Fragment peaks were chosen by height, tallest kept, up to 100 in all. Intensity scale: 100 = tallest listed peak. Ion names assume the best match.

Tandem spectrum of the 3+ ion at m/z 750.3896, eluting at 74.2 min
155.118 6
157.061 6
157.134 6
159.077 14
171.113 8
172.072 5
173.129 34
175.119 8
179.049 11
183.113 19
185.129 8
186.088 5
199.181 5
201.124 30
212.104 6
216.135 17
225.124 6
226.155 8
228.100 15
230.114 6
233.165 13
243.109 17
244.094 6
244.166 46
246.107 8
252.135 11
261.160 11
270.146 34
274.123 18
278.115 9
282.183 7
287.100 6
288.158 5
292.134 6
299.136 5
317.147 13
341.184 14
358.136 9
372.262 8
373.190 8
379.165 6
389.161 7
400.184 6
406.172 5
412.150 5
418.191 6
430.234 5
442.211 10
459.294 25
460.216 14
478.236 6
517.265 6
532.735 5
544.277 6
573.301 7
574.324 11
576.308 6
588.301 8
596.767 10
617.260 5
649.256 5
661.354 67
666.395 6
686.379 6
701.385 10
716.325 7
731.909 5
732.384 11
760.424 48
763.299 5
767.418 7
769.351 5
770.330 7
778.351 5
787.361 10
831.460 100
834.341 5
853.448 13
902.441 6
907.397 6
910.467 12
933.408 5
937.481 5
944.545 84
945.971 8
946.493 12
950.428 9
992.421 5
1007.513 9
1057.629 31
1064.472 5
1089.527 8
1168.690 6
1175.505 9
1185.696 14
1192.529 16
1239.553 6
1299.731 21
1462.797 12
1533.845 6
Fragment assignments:
244.166: y2
372.262: y3
459.294: y4
574.324: y5
661.354: y6
760.424: y7
831.460: y8
944.545: y9
1057.629: y10
1185.696: y11
1299.731: y12
1462.797: y13
731.909: y13++
1533.845: y14
767.418: y14++
853.448: y16++
910.467: y17++
201.124: b2
288.158: b3
430.234: b5
544.277: b6
716.325: b8
787.361: b9
950.428: b10
1064.472: b11
1192.529: b12
226.155: y2-H2O
937.481: y18-NH3++
183.113: b2-H2O
270.146: b3-H2O
341.184: b4-H2O
769.351: b9-H2O
770.330: b9-NH3
933.408: b10-NH3
1175.505: b12-NH3
173.129: a2
157.134: internal LA-CO
159.077: internal SA
171.113: internal AV
172.072: internal NG
185.129: internal LA
186.088: internal AN
212.104: internal SAA-H2O
216.135: internal SK
230.114: internal SAA
243.109: internal NQ
244.094: internal GDA
278.115: internal YN
287.100: internal NGD
317.147: internal SSAA
358.136: internal ANGD
406.172: internal YNQ
Shortlist:
* LSSAANGDAYNQLLAVSDSKPK 99%
Mods: none
Formula: C96H157N27O35
Calculated mass: 2248.1335 Da
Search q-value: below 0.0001
Protein: Uncharacterized protein (A0A8R2M5H8)
Organism: Bombyx mori
Measured neutral mass: 2248.147 Da

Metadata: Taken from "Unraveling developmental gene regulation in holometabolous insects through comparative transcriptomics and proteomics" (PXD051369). Biological source: Bombyx mori. Conditions of this sample: material: whole animal; time: pupa, day 3 post-pupation; stage: pupa. Protease for the digest: trypsin. Fragmentation: HCD; instrument: Orbitrap Exploris 480.